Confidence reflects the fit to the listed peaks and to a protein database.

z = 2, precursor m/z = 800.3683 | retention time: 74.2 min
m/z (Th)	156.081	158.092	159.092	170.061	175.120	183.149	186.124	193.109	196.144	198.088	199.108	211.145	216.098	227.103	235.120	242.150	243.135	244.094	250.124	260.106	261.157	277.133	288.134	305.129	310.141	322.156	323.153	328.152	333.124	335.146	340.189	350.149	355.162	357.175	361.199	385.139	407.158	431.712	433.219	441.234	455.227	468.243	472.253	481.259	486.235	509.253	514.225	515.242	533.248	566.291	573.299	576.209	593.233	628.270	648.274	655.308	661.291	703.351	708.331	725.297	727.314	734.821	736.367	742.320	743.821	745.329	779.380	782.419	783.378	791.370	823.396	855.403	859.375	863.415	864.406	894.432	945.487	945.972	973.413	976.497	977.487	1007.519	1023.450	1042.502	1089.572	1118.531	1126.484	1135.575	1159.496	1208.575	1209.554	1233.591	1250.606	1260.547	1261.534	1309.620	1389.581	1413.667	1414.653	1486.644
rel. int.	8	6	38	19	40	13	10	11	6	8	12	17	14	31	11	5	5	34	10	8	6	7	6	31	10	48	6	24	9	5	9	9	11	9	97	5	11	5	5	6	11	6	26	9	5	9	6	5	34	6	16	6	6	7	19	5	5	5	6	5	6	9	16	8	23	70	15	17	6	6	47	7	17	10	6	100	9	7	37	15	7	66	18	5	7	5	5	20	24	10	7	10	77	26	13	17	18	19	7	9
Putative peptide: IPETWNNPN[Deamidated]GDWR
Confidence: 99%
Formula: C71H98N20O23
Monoisotopic mass: 1598.7114 Da
Explained intensity: 36%
Bond coverage: 11 of 12
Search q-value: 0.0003
Fragment annotation: y1 (175.120) | y2 (361.199) | y4 (533.248) | y5 (648.274) | y6 (745.329) | y7 (859.375) | y8 (973.413) | y9 (1159.496) | y10 (1260.547) | y11 (1389.581) | y12 (1486.644) | y12^2 (743.821) | b2 (211.145) | b3 (340.189) | b4 (441.234) | b7 (855.403) | y1-NH3 (158.092) | y4-H2O (515.242) | y6-H2O (727.314) | y12-H2O^2 (734.821) | a2 (183.149) | p-H2O^2 (791.370) | int PET-H2O (310.141) | int PET (328.152) | int PN[Deamidated]GD (385.139) | int PETWNN (742.320) | imm(W) (159.092)

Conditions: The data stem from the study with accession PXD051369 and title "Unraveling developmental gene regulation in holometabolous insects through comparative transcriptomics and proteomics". Organism: Bombyx mori. Digest: trypsin. MS2 spectra: HCD, acquired on Orbitrap Exploris 480.